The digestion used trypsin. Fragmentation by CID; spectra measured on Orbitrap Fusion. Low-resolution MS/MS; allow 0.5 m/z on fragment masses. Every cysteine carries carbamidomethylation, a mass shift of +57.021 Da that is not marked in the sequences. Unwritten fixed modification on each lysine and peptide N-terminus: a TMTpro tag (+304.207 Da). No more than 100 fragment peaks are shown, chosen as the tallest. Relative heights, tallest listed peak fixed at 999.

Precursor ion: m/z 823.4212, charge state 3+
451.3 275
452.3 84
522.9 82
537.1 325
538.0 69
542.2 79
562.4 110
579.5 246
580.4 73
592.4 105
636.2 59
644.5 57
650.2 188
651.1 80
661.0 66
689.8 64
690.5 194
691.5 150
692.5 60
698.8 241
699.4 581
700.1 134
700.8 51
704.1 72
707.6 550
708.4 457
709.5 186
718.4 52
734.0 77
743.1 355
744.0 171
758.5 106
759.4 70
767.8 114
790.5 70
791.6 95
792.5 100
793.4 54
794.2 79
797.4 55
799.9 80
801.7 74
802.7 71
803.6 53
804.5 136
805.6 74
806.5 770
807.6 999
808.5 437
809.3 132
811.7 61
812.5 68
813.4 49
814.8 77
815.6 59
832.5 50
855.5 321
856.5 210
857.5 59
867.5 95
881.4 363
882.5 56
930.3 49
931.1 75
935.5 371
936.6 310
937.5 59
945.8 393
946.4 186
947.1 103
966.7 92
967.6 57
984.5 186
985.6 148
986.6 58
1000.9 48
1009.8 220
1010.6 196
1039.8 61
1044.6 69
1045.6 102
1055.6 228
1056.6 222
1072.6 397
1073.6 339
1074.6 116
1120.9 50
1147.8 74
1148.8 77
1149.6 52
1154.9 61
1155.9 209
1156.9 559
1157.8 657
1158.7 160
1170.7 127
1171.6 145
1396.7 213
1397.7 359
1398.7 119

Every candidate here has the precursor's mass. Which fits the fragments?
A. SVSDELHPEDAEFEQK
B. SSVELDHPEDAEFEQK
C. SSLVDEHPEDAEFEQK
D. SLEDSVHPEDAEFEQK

Option C: SSLVDEHPEDAEFEQK. Matched b and y ion counts: 19 for A, 20 for B, 22 for C and 19 for D.

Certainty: secure, 99%
Annotated peaks: y1 451.3 | y1 M+1 452.3 | b7^2 537.1 | y2-NH3 562.4 | y2 579.5 | y2 M+1 580.4 | b3 592.4 | b9^2 or y8^2 650.2 | b10^2 707.6 | b11^2 743.1 | y10-H2O^2 758.5 | y10^2 767.8 | b5 806.5 | b12^2 807.6 | y4 855.5 | y4 M+1 856.5 | b6 935.5 | b14^2 945.8 | y5 984.5 | y5 M+1 985.6 | b15^2 1009.8 | a7 1044.6 | y6 1055.6 | b7 1072.6 | b7 M+1 1073.6 | y7 1170.7 | y9 1396.7